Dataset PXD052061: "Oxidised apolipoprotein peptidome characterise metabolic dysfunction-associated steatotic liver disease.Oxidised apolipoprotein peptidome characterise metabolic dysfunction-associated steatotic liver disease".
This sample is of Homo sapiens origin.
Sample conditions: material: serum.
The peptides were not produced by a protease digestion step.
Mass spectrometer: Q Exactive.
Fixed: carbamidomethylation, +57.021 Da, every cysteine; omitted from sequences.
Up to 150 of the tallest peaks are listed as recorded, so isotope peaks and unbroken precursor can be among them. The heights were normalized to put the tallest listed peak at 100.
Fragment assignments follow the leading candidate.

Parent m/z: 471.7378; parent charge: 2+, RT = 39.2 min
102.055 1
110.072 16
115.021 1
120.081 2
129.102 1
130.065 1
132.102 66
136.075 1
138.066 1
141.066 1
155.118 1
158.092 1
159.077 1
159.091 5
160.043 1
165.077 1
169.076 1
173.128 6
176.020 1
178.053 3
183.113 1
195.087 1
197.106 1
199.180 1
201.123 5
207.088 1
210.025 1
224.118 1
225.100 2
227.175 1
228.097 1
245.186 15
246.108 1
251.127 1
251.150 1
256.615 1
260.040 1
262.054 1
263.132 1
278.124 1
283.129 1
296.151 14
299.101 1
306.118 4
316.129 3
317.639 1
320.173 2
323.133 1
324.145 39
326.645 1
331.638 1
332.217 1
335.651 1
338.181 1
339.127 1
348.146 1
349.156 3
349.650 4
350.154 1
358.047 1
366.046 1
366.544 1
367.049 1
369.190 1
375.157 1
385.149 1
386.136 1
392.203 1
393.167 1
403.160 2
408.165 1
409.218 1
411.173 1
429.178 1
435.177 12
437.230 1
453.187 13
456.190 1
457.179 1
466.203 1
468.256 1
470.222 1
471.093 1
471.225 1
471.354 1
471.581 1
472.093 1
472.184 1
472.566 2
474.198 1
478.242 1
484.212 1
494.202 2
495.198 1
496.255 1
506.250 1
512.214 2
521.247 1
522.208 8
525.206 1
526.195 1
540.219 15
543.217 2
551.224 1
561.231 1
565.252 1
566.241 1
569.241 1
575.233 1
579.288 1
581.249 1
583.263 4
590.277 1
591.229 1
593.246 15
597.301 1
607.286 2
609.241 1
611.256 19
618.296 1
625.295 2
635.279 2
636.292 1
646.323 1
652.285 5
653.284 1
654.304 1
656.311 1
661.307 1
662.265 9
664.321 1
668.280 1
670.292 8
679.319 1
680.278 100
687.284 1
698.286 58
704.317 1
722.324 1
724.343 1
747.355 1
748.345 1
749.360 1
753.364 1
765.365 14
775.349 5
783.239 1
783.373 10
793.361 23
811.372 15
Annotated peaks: y1 at 132.102, y2 at 245.186, y3 at 332.217, b2 at 324.145, b3 at 453.187, b4 at 540.219, b5 at 611.256, b6 at 698.286, b6^2 at 349.650, b7 at 811.372, y2-H2O at 227.175, b3-H2O at 435.177, b4-H2O at 522.208, b5-H2O at 593.246, b6-H2O at 680.278, b7-H2O at 793.361, a2 at 296.151, a5 at 583.263, a6 at 670.292, a7 at 783.373, internal SA-H2O at 141.066, internal SA at 159.077, internal SL-CO at 173.128, internal SL-H2O at 183.113, internal SL at 201.123, internal SAS-H2O at 228.097, internal SAS at 246.108, internal WE at 316.129, internal WES-H2O at 385.149, internal WES at 403.160, internal WESA at 474.198, imm. E at 102.055, imm. H at 110.072, imm. W at 159.091, b6^2 M+1 at 350.154
First choice: HWESASLL
Chance of being right: 90%
Close rivals: none found
PTMs: none; Precursor mass error: +0.4 ppm; Bonds covered: 6 of 7; From protein: Complement C3 (C3, P01024); Species: Homo sapiens; Order taken from the database: H1-W2